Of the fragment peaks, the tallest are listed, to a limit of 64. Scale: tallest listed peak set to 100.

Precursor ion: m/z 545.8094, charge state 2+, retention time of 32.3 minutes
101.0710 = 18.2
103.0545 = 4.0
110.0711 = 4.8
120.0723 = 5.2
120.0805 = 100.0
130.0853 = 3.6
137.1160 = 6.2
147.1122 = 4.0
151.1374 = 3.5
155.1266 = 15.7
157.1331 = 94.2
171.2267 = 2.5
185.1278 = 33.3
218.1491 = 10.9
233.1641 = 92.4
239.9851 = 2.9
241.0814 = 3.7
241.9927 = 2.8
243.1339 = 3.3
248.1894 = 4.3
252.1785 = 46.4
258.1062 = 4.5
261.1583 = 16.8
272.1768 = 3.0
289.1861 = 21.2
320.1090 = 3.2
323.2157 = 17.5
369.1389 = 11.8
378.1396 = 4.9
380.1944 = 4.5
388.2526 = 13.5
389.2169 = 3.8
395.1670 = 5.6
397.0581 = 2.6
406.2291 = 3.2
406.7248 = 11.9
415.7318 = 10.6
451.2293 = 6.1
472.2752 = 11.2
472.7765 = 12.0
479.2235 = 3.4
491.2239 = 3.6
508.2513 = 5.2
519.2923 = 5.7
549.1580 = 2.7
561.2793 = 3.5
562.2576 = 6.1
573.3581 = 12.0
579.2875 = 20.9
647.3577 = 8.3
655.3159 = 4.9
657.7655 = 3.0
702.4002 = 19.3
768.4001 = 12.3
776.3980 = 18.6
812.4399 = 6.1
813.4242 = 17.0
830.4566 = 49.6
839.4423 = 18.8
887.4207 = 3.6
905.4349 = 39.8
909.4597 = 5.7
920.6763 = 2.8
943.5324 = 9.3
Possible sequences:
- M(+15.99)LQERKAAK (confidence 80%)
Neutral mass: 1089.604 Da
Fragment matches:
289.1861: y3
101.0710: Imm-Q
218.1491: y2
147.1122: y1
130.0853: y1-NH3

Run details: The sample was taken from Homo sapiens. The digesting enzyme was trypsin. Ions fragmented via HCD.